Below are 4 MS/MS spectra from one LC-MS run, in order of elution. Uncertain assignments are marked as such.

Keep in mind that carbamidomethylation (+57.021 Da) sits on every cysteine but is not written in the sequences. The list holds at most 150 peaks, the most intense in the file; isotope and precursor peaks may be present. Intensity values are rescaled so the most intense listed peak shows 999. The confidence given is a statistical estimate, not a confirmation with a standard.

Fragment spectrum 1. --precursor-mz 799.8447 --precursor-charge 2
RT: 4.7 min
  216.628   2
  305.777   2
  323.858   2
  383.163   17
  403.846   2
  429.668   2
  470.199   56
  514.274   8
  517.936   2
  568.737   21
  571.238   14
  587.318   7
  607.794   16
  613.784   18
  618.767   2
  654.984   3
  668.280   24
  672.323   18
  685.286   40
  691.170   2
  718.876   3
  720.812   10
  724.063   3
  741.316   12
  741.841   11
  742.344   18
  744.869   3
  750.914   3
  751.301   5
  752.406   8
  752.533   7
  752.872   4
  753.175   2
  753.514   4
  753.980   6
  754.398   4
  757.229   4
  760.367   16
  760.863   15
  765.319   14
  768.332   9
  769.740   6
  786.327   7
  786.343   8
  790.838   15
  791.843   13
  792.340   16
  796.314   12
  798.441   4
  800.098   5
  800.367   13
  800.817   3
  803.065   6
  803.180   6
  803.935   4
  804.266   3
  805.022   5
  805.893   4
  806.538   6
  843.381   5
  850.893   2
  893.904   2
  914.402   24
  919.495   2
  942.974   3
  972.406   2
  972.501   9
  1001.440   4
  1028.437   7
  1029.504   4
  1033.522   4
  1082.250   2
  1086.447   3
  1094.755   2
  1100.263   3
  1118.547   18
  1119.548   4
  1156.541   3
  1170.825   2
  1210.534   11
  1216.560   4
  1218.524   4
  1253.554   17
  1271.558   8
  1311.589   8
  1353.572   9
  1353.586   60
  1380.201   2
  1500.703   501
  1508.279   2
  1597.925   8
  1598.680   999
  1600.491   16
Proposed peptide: ASSHSSQTQGGGS[Phospho]VTK
Certainty: tentative
Other possibilities: ASSHSSQT[Phospho]QGGGSVTK (speculative); ASSHSSQTQGGGSVT[Phospho]K (speculative)
Localization is not certain.
Observed mass: 1597.675 Da
Peak annotations (first sequence):
383.163 → b4
470.199 → b5
571.238 → y5
587.318 → y7-98
668.280 → y13-18^2+
685.286 → b7
720.812 → y14^2+
768.332 → b8-18
786.343 → b8
790.838 → precursor-18^2+
796.314 → y8-17
914.402 → b9
1028.437 → b11
1118.547 → y12-98
1119.548 → y12-98 isotope
1253.554 → b14-98
1353.586 → y13
1598.680 → precursor

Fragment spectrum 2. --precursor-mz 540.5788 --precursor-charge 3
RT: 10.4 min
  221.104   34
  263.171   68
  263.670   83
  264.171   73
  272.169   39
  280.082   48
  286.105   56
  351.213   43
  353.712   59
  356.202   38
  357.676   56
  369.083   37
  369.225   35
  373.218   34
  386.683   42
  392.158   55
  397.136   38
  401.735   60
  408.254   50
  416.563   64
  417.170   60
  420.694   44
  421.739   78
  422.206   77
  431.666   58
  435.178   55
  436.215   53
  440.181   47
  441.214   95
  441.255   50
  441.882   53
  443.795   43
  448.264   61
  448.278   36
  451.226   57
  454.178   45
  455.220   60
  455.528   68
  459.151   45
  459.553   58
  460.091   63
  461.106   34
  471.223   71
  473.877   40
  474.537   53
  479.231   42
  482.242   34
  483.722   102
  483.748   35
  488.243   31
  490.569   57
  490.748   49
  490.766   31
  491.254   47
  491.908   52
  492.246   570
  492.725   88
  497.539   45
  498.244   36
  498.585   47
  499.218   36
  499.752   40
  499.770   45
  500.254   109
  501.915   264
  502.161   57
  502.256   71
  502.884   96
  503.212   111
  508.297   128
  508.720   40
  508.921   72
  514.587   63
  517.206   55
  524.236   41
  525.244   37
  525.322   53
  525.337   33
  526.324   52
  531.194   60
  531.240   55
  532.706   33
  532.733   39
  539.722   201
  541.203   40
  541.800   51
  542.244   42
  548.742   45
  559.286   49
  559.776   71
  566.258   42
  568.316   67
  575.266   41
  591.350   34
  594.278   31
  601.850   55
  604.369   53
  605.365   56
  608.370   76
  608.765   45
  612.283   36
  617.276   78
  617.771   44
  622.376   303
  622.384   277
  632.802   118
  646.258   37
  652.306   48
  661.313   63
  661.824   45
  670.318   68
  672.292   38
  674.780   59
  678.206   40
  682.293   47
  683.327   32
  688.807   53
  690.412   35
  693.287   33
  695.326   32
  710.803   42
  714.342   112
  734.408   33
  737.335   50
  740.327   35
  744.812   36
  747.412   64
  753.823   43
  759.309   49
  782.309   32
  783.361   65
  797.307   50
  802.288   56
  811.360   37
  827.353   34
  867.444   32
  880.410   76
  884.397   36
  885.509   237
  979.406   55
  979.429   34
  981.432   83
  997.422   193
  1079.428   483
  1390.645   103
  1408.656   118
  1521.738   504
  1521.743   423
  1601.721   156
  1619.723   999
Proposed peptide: LSGEHSESST[Phospho]PRPR
Certainty: tentative
Other possibilities: LSGEHSES[Phospho]STPRPR (speculative); LSGEHS[Phospho]ESSTPRPR (speculative); LSGEHSESS[Phospho]TPRPR (speculative)
Localization is not certain.
Observed mass: 1618.715 Da
Peak annotations (first sequence):
263.171 → y4^2+
272.169 → y2
473.877 → y12^3+
499.218 → b10-98^2+
499.752 → y9-98^2+
502.884 → y13^3+
508.297 → y4-17
525.322 → y4
548.742 → y9^2+
608.370 → y5-98
608.765 → y10-17^2+
617.276 → y10^2+
632.802 → y11-98^2+
661.313 → y12-98^2+
674.780 → b12^2+
740.327 → b7
744.812 → y13-18^2+
753.823 → y13^2+
827.353 → b8
880.410 → y7
997.422 → b10-98
1408.656 → y13-98
1619.723 → precursor

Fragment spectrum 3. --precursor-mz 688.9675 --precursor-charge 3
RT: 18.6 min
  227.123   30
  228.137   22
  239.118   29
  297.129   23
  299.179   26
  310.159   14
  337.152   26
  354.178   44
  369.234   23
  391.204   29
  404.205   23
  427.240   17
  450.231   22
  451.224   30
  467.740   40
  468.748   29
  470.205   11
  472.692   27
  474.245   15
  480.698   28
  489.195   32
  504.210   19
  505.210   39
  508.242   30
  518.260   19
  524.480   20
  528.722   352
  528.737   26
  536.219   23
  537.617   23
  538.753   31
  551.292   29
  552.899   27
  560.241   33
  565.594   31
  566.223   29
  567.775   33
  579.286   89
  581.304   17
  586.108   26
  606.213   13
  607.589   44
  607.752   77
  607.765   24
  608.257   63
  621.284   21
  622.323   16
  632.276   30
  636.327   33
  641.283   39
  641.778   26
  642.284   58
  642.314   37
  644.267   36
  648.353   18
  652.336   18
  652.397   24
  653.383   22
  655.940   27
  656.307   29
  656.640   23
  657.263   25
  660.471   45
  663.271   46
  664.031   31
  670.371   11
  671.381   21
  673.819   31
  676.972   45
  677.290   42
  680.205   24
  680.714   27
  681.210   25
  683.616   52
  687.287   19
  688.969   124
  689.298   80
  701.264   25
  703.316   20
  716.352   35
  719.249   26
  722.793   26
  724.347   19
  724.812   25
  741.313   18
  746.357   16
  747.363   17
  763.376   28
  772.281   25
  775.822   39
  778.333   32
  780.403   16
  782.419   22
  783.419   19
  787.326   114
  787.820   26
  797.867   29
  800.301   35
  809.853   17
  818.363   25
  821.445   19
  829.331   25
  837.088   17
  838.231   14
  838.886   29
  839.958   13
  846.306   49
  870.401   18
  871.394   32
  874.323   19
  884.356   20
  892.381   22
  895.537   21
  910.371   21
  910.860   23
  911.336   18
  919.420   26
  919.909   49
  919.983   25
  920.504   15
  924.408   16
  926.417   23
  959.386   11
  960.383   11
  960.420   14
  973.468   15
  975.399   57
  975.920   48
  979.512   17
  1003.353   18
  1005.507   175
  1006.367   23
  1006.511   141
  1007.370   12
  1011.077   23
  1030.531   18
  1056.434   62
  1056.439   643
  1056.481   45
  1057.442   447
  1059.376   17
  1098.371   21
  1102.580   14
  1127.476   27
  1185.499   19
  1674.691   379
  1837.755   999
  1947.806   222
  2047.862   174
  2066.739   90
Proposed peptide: VQYTETEPYHNY[Phospho]RER
Certainty: fair
Other possibilities: VQYTETEPY[Phospho]HNYRER (speculative)
Localization is not certain.
Observed mass: 2063.881 Da
Peak annotations (first sequence):
228.137 → b2
391.204 → b3
607.765 → y8^2+
621.284 → b5
655.940 → y14^3+
656.307 → precursor-98^3+
656.640 → precursor-98^3+ isotope
663.271 → y9-18^2+
688.969 → precursor^3+
689.298 → precursor^3+ isotope
722.793 → y10^2+
778.333 → y11-18^2+
787.326 → y11^2+
800.301 → y5-17
829.331 → y12-17^2+
910.371 → y13-18^2+
910.860 → y13-17^2+
1674.691 → y12
1837.755 → y13
1947.806 → y14-18

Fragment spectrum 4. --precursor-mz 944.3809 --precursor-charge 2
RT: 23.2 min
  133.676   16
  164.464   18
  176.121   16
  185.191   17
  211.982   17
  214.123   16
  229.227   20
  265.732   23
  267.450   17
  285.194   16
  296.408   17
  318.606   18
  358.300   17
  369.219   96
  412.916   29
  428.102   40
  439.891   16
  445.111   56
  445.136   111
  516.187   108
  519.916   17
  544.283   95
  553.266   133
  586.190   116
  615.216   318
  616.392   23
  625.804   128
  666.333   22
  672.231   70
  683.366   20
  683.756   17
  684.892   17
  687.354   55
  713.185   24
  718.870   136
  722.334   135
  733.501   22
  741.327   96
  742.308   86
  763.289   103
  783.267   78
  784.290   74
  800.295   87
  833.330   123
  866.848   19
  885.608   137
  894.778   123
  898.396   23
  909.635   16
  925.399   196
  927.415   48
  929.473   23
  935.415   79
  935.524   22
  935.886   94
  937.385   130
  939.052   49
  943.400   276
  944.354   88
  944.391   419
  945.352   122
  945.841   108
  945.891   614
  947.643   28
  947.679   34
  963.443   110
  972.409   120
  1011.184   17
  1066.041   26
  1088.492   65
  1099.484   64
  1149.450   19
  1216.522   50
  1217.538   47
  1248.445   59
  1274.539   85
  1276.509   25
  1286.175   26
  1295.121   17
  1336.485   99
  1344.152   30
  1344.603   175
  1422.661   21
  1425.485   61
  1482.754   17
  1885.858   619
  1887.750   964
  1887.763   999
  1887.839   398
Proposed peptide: NSY[Phospho]VAGQYDDAASYQR
Certainty: fair
Other possibilities: NS[Phospho]YVAGQYDDAASYQR (speculative)
Localization is not certain.
Observed mass: 1886.747 Da
Peak annotations (first sequence):
445.111 → b3
553.266 → y4
615.216 → b5
672.231 → b6
722.334 → y13^2+
783.267 → b7-17
800.295 → b7
925.399 → y8
1216.522 → y10
1887.750 → precursor

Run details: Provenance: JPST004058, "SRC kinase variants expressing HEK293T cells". The sample was sourced from Homo sapiens. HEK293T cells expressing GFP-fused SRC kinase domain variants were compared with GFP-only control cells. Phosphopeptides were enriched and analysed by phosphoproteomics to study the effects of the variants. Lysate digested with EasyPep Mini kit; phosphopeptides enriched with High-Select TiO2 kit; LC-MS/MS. Proteins were subjected to digestion with trypsin.